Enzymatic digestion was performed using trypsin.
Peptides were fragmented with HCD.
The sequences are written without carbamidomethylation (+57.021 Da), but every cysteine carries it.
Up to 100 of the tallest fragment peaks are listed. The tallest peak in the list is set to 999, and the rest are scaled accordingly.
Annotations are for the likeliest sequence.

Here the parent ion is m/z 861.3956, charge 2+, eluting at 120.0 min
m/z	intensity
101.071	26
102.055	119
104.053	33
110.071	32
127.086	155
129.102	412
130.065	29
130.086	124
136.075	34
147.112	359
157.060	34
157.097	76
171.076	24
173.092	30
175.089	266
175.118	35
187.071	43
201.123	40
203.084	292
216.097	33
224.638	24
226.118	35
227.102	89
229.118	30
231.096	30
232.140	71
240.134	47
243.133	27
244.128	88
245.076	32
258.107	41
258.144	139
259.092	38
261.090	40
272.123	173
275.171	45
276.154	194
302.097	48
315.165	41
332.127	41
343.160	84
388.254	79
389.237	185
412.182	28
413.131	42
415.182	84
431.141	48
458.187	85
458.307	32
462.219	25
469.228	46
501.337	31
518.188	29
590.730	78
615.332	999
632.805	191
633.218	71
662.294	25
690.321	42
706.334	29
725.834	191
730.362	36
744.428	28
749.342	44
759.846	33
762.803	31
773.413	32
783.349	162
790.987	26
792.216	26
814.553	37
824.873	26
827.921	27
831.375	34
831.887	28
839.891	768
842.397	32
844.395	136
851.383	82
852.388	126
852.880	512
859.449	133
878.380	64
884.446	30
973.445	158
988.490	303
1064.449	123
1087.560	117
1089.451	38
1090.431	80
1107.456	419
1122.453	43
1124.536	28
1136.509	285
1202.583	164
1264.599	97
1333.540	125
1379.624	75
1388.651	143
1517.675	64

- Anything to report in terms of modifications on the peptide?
  Yes, as follows: carbamylation on the N-terminus.

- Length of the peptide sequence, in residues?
  The peptide is 14 residues long.

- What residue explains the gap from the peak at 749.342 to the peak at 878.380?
  The peaks are 129.038 apart, matching glutamate (E) with residue mass 129.043.

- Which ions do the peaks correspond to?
  102.06 [Imm-E] | 129.10 [a1] | 130.09 [y1-NH3] | 136.08 [Imm-Y] | 147.11 [y1] | 157.10 [b1] | 187.07 [int(DA)] | 227.10 [int(PE)] | 243.13 [int(EL)] | 244.13 [a2] | 258.14 [y2-H2O] | 272.12 [b2] | 276.15 [y2] | 302.10 [int(DAD)] | 315.17 [a3] | 343.16 [b3] | 389.24 [y3] | 458.19 [b4] | 469.23 [int(PELE)] | 615.33 [y5] | 632.81 [y10²⁺] | 690.32 [y11²⁺] | 725.83 [y12²⁺] | 730.36 [y6] | 749.34 [b6] | 783.35 [y13²⁺] | 844.40 [y7] | 852.39 [prec-H2O²⁺] | 852.88 [prec-NH3²⁺] | 878.38 [b7] | 973.45 [y8] | 1089.45 [b9-H2O] | 1090.43 [b9-NH3] | 1107.46 [b9] | 1136.51 [y9] | 1264.60 [y10] | 1333.54 [b11] | 1379.62 [y11]

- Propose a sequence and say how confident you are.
  (carb)-LDADKYENDPELEK (0.99)